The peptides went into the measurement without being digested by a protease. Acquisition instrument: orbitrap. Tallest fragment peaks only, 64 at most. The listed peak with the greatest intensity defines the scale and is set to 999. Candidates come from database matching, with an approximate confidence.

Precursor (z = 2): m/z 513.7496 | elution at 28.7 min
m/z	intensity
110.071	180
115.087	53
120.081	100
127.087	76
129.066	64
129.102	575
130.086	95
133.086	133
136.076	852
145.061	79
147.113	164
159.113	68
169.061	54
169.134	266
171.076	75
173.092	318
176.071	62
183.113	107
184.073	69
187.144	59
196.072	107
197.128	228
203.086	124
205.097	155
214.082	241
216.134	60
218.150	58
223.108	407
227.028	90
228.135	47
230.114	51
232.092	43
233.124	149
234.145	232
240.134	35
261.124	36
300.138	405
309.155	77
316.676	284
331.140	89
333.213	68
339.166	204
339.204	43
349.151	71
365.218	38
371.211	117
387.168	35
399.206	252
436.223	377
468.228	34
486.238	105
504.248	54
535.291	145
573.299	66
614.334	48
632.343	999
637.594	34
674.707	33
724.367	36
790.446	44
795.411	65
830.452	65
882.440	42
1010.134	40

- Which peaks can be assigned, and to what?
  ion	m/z
y1	147.11
y2	234.15
y3	333.21
y4	436.22
y5	535.29
y6	632.34
y6²⁺	316.68
y7	795.41
y8	882.44
b2	145.06
b3	232.09
y1-H2O	129.10
y1-NH3	130.09
y2-H2O	216.13
y6-H2O	614.33
b3-H2O	214.08
internal PV-CO	169.13
internal PV	197.13
internal VC	203.09
internal YP	261.12
internal PVC	300.14
internal PVCV	399.21
internal PVCVS	486.24
immonium Y	136.08

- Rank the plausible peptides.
  GSSYPVCVSK - very high, 99%

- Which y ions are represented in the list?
  y1, y2, y3, y4, y5, y6, y7 and y8.